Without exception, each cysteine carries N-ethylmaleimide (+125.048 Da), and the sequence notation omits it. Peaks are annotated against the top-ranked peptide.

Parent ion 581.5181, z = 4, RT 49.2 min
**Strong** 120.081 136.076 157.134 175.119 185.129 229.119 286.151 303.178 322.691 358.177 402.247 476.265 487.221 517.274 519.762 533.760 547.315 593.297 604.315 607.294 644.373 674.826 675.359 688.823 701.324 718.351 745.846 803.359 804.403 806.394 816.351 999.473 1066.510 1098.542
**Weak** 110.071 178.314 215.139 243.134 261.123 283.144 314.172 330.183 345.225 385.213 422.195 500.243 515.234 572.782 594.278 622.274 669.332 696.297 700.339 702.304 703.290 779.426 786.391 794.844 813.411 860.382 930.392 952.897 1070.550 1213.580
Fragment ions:
y1 +R	175.119
y2 +Q	303.178
y3 +V	402.247
y4 +D	517.274
y6 +NS	718.351
b2 +AL	185.129
b3 +E	314.172
b4 +A	385.213
b6 +FH	669.332
b7 +H	806.394
b9 +PY	1066.510
b9++	533.760
b10 +F	1213.580
b10++	607.294
b11++ +Y	688.823
b12++ +N	745.846
b13++ +D	803.359
b14++ +N	860.382
y2-NH3	286.151
y4-NH3	500.243
y6-H2O	700.339
y6-NH3	701.324
y7-NH3	816.351
y8-NH3	930.392
y11-NH3++	702.304
b13-NH3++	794.844
b16-NH3++	952.897
a2	157.134
LE-CO internal	215.139
LE internal	243.134
PY internal	261.123
FHH internal	422.195
Imm-H	110.071
Imm-F	120.081
Imm-Y	136.076
Best candidate: ALEAFHHPYFYNDNSDVQR
Match confidence: near certain
Modified residues: none
Chemical formula: C105H143N29O32
Intensity explained: 53%
Cleavages seen: 15 of 18
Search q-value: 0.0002
Observed mass: 2322.043 Da
Likely also present: IRLEADDEGVPSTAIR (3+), giving y6 644.373, b7 813.411, b9 999.473, b10 1098.542

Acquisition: Species in the dataset: Yarrowia lipolytica and Rhodotorula toruloides. Sample conditions: strain: IFO0880; material: cells; method: label-free data-dependent acquisition, Orbitrap Fusion Lumos. The proteins underwent trypsin digestion. Ions fragmented via HCD.